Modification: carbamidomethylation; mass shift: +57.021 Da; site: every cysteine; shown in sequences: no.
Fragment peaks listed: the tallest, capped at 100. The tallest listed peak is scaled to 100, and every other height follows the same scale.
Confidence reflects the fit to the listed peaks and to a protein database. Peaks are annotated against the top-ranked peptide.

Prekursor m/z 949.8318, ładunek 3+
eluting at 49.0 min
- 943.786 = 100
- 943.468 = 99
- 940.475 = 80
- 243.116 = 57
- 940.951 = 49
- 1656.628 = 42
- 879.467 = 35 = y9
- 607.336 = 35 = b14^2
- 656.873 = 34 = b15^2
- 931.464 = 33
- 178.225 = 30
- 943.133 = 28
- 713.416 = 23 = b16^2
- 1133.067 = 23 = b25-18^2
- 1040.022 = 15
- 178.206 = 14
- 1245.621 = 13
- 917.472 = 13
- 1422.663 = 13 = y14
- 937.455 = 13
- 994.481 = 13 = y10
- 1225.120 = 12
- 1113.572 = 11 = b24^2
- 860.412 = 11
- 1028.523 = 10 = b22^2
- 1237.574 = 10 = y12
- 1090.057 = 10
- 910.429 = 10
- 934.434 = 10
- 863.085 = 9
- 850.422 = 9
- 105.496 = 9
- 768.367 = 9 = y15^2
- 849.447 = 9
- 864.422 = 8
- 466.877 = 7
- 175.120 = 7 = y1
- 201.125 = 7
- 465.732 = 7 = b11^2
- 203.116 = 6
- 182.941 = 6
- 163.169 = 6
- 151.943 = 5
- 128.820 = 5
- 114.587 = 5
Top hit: GLGAGHPVPSGGILVLGQDQDSLGGGFSVR
Est. probability: 90%
Other candidates: none close
Calculated monoisotopic mass: 2846.4675 Da
Mass error: +2.1 ppm
Observed mass: 2846.474 Da

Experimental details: Sample conditions: run type: standard; material: synthetic tryptic peptide pool. The peptide ions were fragmented by HCD; the mass spectrometer was Orbitrap Fusion ETD. Source: synthetic peptides.